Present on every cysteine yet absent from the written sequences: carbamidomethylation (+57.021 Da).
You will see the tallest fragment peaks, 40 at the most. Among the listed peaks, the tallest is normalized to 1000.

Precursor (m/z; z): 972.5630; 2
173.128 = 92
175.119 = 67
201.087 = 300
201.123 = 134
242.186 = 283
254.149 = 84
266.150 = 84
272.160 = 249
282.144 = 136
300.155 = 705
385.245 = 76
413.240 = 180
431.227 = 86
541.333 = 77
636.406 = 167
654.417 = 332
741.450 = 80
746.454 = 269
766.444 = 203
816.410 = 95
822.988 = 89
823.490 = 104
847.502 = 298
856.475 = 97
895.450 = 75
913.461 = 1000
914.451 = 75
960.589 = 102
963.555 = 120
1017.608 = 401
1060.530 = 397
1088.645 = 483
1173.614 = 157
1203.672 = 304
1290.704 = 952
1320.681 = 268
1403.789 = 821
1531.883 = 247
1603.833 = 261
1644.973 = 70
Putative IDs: {"EAVLKLSDAGITPLFLTR": 0.99}
Mods: none; Chemical formula: C89H150N22O26; Error: +1.2 ppm; Matched intensity: 74%; Backbone bonds with an ion: 12 of 17; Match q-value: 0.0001; Taxon: Homo sapiens; Observed mass: 1943.111 Da; Order not fixed by the main ion series: E1-A2, P13-T17
Annotation: 1290.70 = y(12); 1403.79 = y(13); 300.16 = b(3); 1088.65 = y(10); 1017.61 = y(9); 654.42 = b(6); 1203.67 = y(11); 201.09 = b(2); 847.50 = y(7); 242.19 = LK internal; 746.45 = y(6); 272.16 = a(3); 1531.88 = y(14); 766.44 = y(14)^2; 413.24 = b(4); 636.41 = b(6)-H2O; 282.14 = b(3)-H2O; 201.12 = LS internal; 963.56 = precursor-H2O^2; 823.49 = y(15)^2 M+1; 960.59 = y(8); 856.48 = b(8); 173.13 = LS-CO internal; 822.99 = y(15)^2; 741.45 = b(7); 541.33 = b(5); 385.25 = a(4); 1644.97 = y(15); 175.12 = y(1)

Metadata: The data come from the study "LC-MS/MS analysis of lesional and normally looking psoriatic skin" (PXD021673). The sample analysed here came from Homo sapiens. Experimental condition: material: healthy skin; clinical group: healthy volunteer. Digestion was done with trypsin. The mass spectrometer used was Q Exactive, with HCD as the fragmentation method.